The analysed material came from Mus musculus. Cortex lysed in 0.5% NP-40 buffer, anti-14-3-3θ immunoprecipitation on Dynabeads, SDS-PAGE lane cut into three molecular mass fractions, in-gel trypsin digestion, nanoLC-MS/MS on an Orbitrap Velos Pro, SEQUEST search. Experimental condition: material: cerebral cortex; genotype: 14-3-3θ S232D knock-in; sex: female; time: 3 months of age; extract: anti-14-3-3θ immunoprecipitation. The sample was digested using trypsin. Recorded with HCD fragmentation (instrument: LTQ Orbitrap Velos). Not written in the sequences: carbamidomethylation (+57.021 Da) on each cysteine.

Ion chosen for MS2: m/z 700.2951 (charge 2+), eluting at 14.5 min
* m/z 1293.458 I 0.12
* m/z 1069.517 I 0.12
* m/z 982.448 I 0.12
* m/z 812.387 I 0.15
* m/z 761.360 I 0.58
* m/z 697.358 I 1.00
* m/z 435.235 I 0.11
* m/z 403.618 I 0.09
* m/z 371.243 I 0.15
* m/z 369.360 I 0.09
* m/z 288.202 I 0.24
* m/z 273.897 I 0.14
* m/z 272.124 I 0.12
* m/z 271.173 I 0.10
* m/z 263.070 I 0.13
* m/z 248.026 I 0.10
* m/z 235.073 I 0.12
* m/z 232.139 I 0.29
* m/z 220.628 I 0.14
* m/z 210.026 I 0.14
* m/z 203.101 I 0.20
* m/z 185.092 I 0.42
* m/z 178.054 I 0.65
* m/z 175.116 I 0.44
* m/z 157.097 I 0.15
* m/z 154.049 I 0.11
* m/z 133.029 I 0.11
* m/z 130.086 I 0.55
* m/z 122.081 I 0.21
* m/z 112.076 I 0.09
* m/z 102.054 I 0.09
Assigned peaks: 175.116 -> y1 +R, 288.202 -> y2 +L, 435.235 -> y3 +M(+15.99), 761.360 -> y6 +PND, 203.101 -> b2 +TT, 271.173 -> y2-NH3, 697.358 -> y6-CH4SO, 812.387 -> y7-CH4SO, 185.092 -> b2-H2O, 272.124 -> b3-H2O
Rank 1: TTSSM(+15.99)DPNDM(+15.99)LR - fairly confident
Mass error: +0.1 ppm; Explained intensity: 48%; Source protein: Serine/threonine-protein kinase MARK1 (Mark1, Q8VHJ5); Location: 708-719; Order taken from the database: S3-D6, P7-D9